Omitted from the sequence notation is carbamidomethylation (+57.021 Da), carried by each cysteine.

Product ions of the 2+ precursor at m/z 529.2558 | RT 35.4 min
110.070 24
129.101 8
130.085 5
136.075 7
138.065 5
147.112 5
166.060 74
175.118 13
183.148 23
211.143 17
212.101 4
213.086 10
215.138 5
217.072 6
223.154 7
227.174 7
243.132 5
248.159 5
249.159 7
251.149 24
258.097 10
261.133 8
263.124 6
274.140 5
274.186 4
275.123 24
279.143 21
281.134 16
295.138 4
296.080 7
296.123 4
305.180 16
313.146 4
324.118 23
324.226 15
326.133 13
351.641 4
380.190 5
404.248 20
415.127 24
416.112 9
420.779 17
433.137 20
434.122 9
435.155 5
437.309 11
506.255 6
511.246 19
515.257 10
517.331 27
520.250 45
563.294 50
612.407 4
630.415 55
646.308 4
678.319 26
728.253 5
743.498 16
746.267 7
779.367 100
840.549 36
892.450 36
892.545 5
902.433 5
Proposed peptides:
1. (fo)-HLTDGMTVR (confidence 90%)
PTMs: formylation on the N-terminus
Molecular formula: C43H72N14O15S
Mass error: -4.9 ppm
Intensity explained: 43%
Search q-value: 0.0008
Measured neutral mass: 1056.497 Da
Residues whose order the peaks leave open: G5-T7
Annotated peaks: 110.07 (immonium H), 138.07 (a1), 166.06 (b1), 175.12 (y1), 215.14 (internal LT), 251.15 (a2), 261.13 (b2-H2O), 274.19 (y2), 279.14 (b2), 380.19 (b3), 520.25 (precursor-H2O++), 563.29 (y5), 678.32 (y6), 779.37 (y7), 892.45 (y8)

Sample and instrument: enzyme=trypsin. The mass spectrometer used was Orbitrap Fusion Lumos, with HCD as the fragmentation method.